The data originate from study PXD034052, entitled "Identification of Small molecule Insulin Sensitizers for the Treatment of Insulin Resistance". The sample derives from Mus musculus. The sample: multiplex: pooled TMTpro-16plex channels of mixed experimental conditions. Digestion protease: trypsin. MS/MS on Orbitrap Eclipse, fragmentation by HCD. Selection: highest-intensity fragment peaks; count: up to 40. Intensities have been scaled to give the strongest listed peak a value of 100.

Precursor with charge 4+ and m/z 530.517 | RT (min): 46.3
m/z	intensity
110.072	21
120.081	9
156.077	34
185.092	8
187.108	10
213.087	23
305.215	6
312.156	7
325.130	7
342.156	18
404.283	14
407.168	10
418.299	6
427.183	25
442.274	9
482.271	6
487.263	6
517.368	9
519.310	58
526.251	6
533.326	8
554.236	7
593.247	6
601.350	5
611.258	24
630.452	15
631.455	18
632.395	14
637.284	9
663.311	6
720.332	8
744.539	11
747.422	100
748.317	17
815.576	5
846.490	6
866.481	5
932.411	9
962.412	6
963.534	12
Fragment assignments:
747.422 → b4
519.310 → b2
156.077 → y1
427.183 → internal-DVPD
611.258 → y5
213.087 → internal-PD
110.072 → Imm-H
342.156 → y2
748.317 → y6
632.395 → b3
404.283 → b1
407.168 → internal-HGPD
637.284 → y11 2+
185.092 → internal-PD-CO
554.236 → y4
312.156 → internal-DVP
663.311 → internal-PDVDVH
846.490 → b5
305.215 → whole tag
962.412 → y8
526.251 → internal-PDVDV
593.247 → y5-H2O
Putative peptide: (tmtpro)-VDIDVPDVDVHGPDWH
P(correct): 99%
Cleavages seen: 11 of 15
Measured neutral mass: 2118.039 Da
Peptide ends: one end was not made by the enzyme
Order not shown by the fragments: P6-V8, D9-V10, P13-D14